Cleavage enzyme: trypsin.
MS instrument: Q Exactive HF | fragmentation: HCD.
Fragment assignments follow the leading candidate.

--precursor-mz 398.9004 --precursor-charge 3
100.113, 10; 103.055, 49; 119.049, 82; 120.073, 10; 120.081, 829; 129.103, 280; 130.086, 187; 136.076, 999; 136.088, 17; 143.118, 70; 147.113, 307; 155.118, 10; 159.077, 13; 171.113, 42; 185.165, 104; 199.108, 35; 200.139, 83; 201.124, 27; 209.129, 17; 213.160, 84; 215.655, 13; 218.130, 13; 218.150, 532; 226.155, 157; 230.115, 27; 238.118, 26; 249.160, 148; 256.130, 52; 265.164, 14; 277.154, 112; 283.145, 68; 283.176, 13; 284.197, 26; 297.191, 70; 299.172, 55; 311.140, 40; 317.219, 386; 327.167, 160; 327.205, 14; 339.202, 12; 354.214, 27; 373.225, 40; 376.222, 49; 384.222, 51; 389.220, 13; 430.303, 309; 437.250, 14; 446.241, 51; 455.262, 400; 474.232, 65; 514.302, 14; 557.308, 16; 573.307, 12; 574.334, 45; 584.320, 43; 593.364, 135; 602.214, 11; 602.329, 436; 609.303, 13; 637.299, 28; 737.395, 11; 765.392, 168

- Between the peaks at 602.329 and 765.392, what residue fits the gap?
  The residue matching the gap of 163.063 is tyrosine (Y), residue mass 163.063.

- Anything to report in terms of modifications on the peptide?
  The answer is no.

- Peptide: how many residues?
  Residues: 11.

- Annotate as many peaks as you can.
  - y1 +K, 147.113
- y2 +A, 218.150
- y3 +V, 317.219
- y4 +I, 430.303
- y4^2, 215.655
- y5 +Y, 593.364
- b2 +KP, 226.155
- b3 +T, 327.205
- b4 +G, 384.222
- b5 +A, 455.262
- b6 +F, 602.329
- b7 +Y, 765.392
- y1-H2O, 129.103
- y1-NH3, 130.086
- y2-H2O, 200.139
- y2-NH3, 201.124
- b2-NH3, 209.129
- b5-H2O, 437.250
- b6-H2O, 584.320
- a6, 574.334
- a7, 737.395
- internal VA-CO, 143.118
- internal TG, 159.077
- internal VA, 171.113
- internal IV-CO, 185.165
- internal PT, 199.108
- internal IV, 213.160
- internal TGA, 230.115
- internal PTG-H2O, 238.118
- internal YI-CO, 249.160
- internal PTG, 256.130
- internal YI, 277.154
- internal FY-CO, 283.145
- internal IVA, 284.197
- internal FY, 311.140
- internal PTGA, 327.167
- internal YIV, 376.222
- internal PTGAF, 474.232
- internal PTGAFY, 637.299
- immonium F, 120.081
- immonium Y, 136.076

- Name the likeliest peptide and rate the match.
    KPTGAFYIVAK [99%]

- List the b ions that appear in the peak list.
  b2, b3, b4, b5, b6 and b7.

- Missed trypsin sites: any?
  No missed cleavages.

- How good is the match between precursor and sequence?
  The m/z should be 398.9009 in theory, so the error is -1.2 ppm.

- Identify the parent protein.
  Aminotransferase (aspB, Q18BK6), residues 315 to 325.